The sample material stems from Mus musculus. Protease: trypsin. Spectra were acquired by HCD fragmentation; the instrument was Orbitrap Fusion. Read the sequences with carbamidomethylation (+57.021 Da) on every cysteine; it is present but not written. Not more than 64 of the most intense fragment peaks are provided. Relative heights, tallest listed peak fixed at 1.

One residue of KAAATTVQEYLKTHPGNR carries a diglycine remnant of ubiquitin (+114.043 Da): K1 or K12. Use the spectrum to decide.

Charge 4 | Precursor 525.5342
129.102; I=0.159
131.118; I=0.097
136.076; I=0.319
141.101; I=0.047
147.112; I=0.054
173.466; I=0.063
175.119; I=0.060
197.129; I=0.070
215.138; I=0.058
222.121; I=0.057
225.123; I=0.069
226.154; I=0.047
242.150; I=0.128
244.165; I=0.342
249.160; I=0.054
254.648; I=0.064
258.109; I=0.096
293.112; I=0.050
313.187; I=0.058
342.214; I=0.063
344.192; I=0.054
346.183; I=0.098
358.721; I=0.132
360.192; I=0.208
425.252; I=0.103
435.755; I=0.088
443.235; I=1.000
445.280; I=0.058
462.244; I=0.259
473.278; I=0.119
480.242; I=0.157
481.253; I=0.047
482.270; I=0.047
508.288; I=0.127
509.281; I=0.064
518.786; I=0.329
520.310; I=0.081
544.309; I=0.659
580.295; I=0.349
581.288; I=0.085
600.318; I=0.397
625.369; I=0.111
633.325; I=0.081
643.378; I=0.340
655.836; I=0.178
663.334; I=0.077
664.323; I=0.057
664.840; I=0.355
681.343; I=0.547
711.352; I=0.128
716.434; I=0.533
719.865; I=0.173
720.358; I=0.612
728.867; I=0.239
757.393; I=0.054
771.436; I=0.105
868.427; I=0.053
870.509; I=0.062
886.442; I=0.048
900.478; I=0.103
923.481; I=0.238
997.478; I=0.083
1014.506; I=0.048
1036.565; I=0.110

Modification site K12, peptide KAAATTVQEYLK[GG]THPGNR. b6 at 544.309, y9++ at 600.318 and y10++ at 664.840 will fit K12 but will not fit K1.

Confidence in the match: 0.90
What each peak is:
  136.076 Imm-Y
  175.119 y1
  222.121 y4++
  258.109 QE internal
  293.112 EY internal
  313.187 b7-H2O++
  342.214 b4
  344.192 K[GG]T internal
  346.183 y3
  425.252 b5-H2O
  443.235 y4
  462.244 y7++
  481.253 K[GG]TH internal
  518.786 y8++
  544.309 b6
  580.295 y5
  600.318 y9++
  625.369 b7-H2O
  643.378 b7
  655.836 y10-H2O++
  663.334 y6-H2O
  664.323 y6-NH3
  664.840 y10++
  681.343 y6
  719.865 y11-H2O++
  720.358 y11-NH3++
  728.867 y11++
  771.436 b8
  900.478 b9
  923.481 y7
  1036.565 y8